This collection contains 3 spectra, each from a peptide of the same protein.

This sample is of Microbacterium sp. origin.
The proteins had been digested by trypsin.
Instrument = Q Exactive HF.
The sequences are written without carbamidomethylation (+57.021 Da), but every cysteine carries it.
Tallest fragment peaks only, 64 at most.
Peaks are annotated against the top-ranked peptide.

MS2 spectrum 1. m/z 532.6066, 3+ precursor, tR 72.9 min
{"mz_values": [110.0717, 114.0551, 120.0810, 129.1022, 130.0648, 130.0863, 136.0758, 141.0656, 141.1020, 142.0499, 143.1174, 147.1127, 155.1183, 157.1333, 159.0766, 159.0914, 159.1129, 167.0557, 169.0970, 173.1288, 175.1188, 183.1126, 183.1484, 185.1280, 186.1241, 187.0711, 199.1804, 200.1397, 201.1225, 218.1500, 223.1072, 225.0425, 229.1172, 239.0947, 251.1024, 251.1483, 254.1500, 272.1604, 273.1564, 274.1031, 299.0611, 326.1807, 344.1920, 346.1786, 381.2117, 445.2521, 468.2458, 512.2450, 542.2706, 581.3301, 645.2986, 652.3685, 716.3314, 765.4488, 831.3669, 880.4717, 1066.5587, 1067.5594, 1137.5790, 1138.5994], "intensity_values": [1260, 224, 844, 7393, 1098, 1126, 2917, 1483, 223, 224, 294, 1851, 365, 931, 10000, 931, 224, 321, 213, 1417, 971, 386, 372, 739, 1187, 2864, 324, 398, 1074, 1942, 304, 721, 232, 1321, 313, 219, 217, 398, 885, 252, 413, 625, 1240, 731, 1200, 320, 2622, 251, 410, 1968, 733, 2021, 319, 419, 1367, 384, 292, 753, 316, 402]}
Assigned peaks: 129.1022 = y1-H2O | 130.0863 = y1-NH3 | 136.0758 = Imm-Y | 147.1127 = y1 | 157.1333 = internal LA-CO | 159.0766 = a2 | 159.0914 = Imm-W | 185.1280 = internal LA | 186.1241 = internal GK | 187.0711 = b2 | 200.1397 = y2-H2O | 201.1225 = y2-NH3 | 218.1500 = y2 | 223.1072 = internal SY-CO | 229.1172 = internal DL | 251.1024 = internal SY | 254.1500 = internal ALS-H2O | 272.1604 = internal ALS | 273.1564 = internal SGK | 274.1031 = b3 | 344.1920 = internal ASGK | 381.2117 = y3 | 468.2458 = y4 | 512.2450 = b6-H2O | 581.3301 = y5 | 652.3685 = y6 | 716.3314 = b7 | 765.4488 = y7 | 831.3669 = b8 | 880.4717 = y8 | 1066.5587 = y9 | 1137.5790 = y10
Peptide matches:
- DASGKAWDLALSYAK 99%

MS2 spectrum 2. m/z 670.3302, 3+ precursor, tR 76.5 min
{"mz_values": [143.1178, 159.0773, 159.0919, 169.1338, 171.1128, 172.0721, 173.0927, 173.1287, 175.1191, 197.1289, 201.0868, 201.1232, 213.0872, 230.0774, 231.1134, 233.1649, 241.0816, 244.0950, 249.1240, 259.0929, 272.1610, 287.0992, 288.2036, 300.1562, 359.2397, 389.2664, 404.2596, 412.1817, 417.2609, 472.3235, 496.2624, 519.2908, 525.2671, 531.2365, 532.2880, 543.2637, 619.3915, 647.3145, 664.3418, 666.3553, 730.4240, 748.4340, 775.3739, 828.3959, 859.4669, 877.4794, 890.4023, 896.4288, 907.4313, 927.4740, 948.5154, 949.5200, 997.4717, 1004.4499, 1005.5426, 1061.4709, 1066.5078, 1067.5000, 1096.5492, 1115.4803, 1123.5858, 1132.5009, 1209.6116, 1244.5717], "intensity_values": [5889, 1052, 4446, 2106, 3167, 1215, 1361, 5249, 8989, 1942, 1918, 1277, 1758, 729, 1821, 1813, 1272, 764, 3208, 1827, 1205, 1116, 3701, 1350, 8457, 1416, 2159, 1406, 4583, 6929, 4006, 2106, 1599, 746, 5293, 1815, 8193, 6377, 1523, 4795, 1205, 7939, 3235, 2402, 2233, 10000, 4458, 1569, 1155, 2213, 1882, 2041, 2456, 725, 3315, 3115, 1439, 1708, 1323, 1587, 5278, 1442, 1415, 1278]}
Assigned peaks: 172.0721 = internal NG | 173.0927 = internal AE-CO | 175.1191 = y1 | 201.0868 = internal AE | 230.0774 = internal DN | 241.0816 = internal EE-H2O | 244.0950 = internal DQ | 259.0929 = internal EE | 287.0992 = internal DNG | 288.2036 = y2 | 359.2397 = y3 | 389.2664 = a3 | 417.2609 = b3 | 472.3235 = y4 | 531.2365 = b9 2+ | 532.2880 = b4 | 619.3915 = y5 | 647.3145 = b5 | 730.4240 = y6-H2O | 748.4340 = y6 | 775.3739 = b6 | 859.4669 = y7-H2O | 877.4794 = y7 | 890.4023 = b7 | 948.5154 = y8 | 949.5200 = y8 13C | 1004.4499 = b8 | 1005.5426 = y9 | 1061.4709 = b9 | 1115.4803 = b10-NH3 | 1132.5009 = b10
Peptide matches:
- RFIDDQDNGAEEFLALR 99%

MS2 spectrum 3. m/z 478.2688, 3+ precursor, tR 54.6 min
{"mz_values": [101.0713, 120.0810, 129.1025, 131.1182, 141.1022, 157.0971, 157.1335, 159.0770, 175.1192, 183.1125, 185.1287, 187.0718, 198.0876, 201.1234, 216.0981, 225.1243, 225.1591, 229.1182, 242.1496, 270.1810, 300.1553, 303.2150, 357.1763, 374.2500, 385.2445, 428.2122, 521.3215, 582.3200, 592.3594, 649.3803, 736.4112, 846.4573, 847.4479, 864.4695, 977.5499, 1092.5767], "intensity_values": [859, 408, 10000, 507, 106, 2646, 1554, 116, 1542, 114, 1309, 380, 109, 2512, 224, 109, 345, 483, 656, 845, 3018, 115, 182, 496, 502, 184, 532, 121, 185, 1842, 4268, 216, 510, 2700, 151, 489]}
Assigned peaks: 101.0713 = Imm-Q | 120.0810 = Imm-F | 129.1025 = a2 | 157.0971 = b2 | 157.1335 = internal LA-CO | 159.0770 = internal AD-CO | 175.1192 = y1 | 185.1287 = internal LA | 187.0718 = internal AD | 198.0876 = internal QS-H2O | 201.1234 = internal DI-CO | 216.0981 = internal QS | 229.1182 = internal DI | 242.1496 = internal IQ | 270.1810 = b3 | 300.1553 = internal LAD | 303.2150 = y2 | 357.1763 = internal DIQ | 374.2500 = y3 | 428.2122 = internal ADIQ | 521.3215 = y4 | 582.3200 = y11 2+ | 592.3594 = y5 | 649.3803 = y6 | 736.4112 = y7 | 846.4573 = y8-H2O | 847.4479 = y8-NH3 | 864.4695 = y8 | 977.5499 = y9 | 1092.5767 = y10
Peptide matches:
- GVLADIQSGAFAKR 99%

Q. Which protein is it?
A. Ketol-acid reductoisomerase (ilvC, A0ACD4B1R5, Microbacterium maritypicum).

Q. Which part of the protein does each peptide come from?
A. DASGKAWDLALSYAK (157-171), GVLADIQSGAFAKR (278-291), RFIDDQDNGAEEFLALR (291-307).

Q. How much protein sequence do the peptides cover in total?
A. They account for 45 of the protein's 342 residues (13%).